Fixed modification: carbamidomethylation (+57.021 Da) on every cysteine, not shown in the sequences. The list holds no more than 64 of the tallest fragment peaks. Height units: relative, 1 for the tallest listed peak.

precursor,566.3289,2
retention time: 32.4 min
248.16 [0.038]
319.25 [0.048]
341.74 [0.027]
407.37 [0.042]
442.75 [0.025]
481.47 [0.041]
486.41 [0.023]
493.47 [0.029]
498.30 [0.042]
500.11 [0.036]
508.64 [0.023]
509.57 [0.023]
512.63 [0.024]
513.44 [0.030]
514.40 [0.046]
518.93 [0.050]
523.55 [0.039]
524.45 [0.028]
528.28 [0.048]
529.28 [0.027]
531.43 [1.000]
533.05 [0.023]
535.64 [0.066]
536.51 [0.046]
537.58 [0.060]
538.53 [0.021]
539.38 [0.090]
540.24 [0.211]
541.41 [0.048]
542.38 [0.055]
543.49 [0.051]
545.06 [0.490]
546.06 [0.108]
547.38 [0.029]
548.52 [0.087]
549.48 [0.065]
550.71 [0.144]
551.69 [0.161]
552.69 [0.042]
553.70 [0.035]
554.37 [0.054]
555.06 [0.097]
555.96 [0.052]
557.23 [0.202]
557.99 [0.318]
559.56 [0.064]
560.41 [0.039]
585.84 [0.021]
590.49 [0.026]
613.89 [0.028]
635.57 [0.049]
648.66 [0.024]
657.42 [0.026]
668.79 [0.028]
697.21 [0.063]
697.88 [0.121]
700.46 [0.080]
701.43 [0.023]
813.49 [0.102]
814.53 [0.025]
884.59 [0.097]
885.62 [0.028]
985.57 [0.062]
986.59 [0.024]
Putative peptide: [+43.0058]-RTAAVSAIATK
Confidence: uncertain, 50%
Precursor neutral mass: 1130.643 Da
Peak labels:
- 248.16: y2
- 319.25: y3
- 486.41: y5-NH3
- 514.40: a5
- 542.38: b5
- 557.23: p-H2O^2
- 590.49: y6
- 700.46: b7
- 701.43: b7 iso1
- 813.49: b8
- 884.59: b9
- 885.62: b9 iso1
- 985.57: b10
- 986.59: b10 iso1

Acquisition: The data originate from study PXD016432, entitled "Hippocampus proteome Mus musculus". The material is from Mus musculus. The peptides come from proteins digested with trypsin. Acquisition: CID on Orbitrap Fusion ETD. Expect fragment mass errors of up to 0.5 m/z.